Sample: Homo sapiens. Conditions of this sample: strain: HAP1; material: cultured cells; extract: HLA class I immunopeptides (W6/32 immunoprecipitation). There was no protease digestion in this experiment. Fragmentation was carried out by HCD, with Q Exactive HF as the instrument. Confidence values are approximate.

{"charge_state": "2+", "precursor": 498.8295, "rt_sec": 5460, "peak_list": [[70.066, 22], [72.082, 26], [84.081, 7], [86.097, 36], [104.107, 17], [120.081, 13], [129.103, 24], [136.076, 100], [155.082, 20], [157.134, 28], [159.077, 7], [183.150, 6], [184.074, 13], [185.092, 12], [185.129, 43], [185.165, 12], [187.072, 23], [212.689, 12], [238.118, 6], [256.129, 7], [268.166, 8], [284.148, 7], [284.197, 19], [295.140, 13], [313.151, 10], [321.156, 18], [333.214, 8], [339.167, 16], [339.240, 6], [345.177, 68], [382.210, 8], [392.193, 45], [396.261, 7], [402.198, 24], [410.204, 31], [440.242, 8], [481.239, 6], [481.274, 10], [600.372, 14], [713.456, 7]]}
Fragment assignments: 185.13 (b2), 86.10 (L/I immonium), 157.13 (a2), 72.08 (V immonium), 70.07 (P immonium), 284.20 (b3), 600.37 (y6), 333.21 (y3), 268.17 (int. LGP), 713.46 (y7), 84.08 (K-NH3 immonium), 396.26 (int. GPLK), 339.24 (int. PLK)
Top hit: ALVLGPLKSV, probability 90%
PTMs: none | Mass error: +6.5 ppm | Matched intensity: 30% | Measured neutral mass: 995.644 Da | Order not shown by the fragments: A1-L2, G5-L7, K8-V10